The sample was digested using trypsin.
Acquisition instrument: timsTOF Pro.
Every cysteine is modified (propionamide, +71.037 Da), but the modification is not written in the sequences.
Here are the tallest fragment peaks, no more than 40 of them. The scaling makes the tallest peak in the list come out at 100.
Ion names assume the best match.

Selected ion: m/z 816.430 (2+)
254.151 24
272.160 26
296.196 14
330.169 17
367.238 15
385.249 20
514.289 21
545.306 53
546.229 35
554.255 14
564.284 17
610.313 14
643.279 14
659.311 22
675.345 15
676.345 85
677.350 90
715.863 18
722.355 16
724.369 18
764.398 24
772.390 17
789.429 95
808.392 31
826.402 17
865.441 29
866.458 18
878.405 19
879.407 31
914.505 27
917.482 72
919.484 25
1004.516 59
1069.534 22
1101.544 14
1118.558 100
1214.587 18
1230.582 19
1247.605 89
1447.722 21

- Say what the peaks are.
  545.306 = y4 | 676.345 = y5 +M | 789.429 = y6 +L | 917.482 = y7 +Q | 1004.516 = y8 +S | 1118.558 = y9 +N | 1247.605 = y10 +E | 1447.722 = y12 +SI | 724.369 = y12^2+ | 272.160 = b3 +ALS | 385.249 = b4 +I | 514.289 = b5 +E | 659.311 = y5-NH3 | 772.390 = y6-NH3 | 1101.544 = y9-NH3 | 1230.582 = y10-NH3 | 715.863 = y12-NH3^2+ | 254.151 = b3-H2O | 367.238 = b4-H2O | 610.313 = b6-H2O | 826.402 = b8-NH3 | 1069.534 = b10-H2O | 330.169 = internal-SIE

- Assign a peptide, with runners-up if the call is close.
  ALSIENSQLMEQLR
Confidence: very strong, 99%

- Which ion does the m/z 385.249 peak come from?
  The identity of the m/z 385.249 peak is b4: the first 4 residues (ALSI), charge 1+.

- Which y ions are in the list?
  y4, y5, y6, y7, y8, y9, y10 and y12.

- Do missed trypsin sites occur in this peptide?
  Missed cleavages: none.